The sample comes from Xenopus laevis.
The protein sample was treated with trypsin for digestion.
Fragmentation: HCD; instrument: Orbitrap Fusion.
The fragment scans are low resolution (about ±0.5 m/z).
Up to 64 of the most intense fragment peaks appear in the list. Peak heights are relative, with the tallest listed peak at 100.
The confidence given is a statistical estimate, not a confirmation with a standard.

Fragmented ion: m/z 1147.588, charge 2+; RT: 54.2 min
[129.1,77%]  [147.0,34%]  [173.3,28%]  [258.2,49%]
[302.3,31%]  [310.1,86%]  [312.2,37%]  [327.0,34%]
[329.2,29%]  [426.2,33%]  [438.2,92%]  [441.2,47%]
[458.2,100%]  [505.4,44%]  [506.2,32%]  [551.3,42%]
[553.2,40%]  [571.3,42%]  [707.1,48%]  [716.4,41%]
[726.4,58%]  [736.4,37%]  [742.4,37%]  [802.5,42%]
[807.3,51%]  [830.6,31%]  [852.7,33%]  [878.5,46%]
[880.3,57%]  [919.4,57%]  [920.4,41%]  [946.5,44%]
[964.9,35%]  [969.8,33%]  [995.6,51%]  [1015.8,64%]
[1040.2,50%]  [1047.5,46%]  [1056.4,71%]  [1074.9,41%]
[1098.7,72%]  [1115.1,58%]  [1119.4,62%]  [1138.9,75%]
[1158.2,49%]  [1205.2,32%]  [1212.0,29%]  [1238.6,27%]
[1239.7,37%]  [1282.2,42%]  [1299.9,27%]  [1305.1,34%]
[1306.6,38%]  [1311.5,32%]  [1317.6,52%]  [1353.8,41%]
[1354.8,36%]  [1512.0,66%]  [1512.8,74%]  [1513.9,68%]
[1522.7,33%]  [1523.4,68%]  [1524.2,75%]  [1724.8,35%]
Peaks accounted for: y(1)+ 147.0 | y(2)+ 310.1 | y(3)+ 438.2 | y(4)+ 551.3 | y(7)+ 880.3 | y(8)+ 995.6 | y(10)+ 1238.6 | y(11)+ 1353.8 | y(17)++ 1047.5 | b(3)+ 329.2 | b(4)+ 458.2 | b(5)+ 571.3 | b(9)+ 1056.4 | y(1)-H2O+ 129.1 | b(4)-NH3+ 441.2 | b(5)-H2O+ 553.2 | parent-H2O++ 1138.9 | y(11)+ 13C 1354.8
Proposed peptides:
- SLQEIQELDKDDESLIKYK 0.99
Mods: none; Monoisotopic mass: 2293.1689 Da; Intensity explained: 32%; Precursor neutral mass: 2293.161 Da; Order taken from the database: S1-L2, Q6-L8, K10-D11, E13-L15